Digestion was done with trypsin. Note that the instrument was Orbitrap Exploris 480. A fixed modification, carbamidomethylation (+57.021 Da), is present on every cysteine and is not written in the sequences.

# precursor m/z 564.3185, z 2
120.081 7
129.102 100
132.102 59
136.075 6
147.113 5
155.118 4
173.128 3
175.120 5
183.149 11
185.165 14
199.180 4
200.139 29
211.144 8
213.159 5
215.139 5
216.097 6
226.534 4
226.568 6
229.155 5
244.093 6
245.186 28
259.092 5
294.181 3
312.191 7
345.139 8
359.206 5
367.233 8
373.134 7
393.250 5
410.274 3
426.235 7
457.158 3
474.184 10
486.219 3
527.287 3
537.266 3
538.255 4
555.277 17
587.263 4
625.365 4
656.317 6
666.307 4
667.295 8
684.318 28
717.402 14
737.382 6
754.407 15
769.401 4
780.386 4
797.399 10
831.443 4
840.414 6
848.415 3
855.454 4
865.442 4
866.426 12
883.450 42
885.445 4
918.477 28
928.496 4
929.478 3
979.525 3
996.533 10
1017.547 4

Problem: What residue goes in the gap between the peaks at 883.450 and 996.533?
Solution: Here the gap is 113.083, a match for leucine or isoleucine (L/I) with its residue mass of 113.084.

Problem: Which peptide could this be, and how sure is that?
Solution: AKPITNEELL
P(correct): 0.98

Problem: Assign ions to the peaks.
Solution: y1 132.102 | y2 245.186 | y7 831.443 | y8 928.496 | b2 200.139 | b4 410.274 | b6 625.365 | b7 754.407 | b8 883.450 | b9 996.533 | b4-17 393.250 | b7-17 737.382 | b8-18 865.442 | b8-17 866.426 | a8 855.454 | internal-PIT-18 294.181 | internal-PIT 312.191 | internal-TNE 345.139 | internal-NEE 373.134 | internal-PITN 426.235 | internal-TNEE 474.184 | internal-NEEL 486.219 | internal-PITNE 555.277 | internal-PITNEE 684.318

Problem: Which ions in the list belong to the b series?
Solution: b2, b4, b6, b7, b8 and b9.

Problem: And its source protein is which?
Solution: Glutamate dehydrogenase (Ferpe_1357, H9UD41), residues 284 to 293.

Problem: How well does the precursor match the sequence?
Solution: With a calculated m/z of 564.3190, the error comes to -0.8 ppm.

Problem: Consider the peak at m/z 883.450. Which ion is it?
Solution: It is b8 at m/z 883.450: the first 8 residues (AKPITNEE), charge 1+.